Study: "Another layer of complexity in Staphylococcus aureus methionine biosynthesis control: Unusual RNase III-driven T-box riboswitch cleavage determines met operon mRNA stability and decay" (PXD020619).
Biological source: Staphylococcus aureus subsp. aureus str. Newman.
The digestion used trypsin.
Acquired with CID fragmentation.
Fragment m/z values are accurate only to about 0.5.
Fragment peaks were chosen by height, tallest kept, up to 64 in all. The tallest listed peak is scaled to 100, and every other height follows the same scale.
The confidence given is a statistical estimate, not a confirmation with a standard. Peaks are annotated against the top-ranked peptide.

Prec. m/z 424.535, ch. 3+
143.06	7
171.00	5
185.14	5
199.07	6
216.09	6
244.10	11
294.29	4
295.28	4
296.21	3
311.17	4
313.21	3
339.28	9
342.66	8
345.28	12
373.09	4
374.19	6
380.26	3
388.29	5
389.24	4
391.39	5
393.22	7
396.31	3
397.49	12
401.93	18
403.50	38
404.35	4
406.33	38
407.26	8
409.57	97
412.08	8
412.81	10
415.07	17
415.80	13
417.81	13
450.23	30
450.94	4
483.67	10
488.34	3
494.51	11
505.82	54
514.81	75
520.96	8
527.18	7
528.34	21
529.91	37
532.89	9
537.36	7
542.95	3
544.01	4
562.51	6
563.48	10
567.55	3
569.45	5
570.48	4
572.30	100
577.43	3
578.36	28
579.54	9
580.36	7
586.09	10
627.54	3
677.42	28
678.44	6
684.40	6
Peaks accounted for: y(2) 294.29; y(4) 537.36; y(5) 684.40; y(5)++ 342.66; y(7)++ 450.23; y(8)++ 514.81; y(9)++ 572.30; b(2) 244.10; b(3) 373.09; a(2) 216.09; a(3) 345.28; b(9)++ or y(9)-H2O++ 563.48
Best hit: (cam)-ADESKFDQFK - likely, 80%
Neutral mass: 1270.583 Da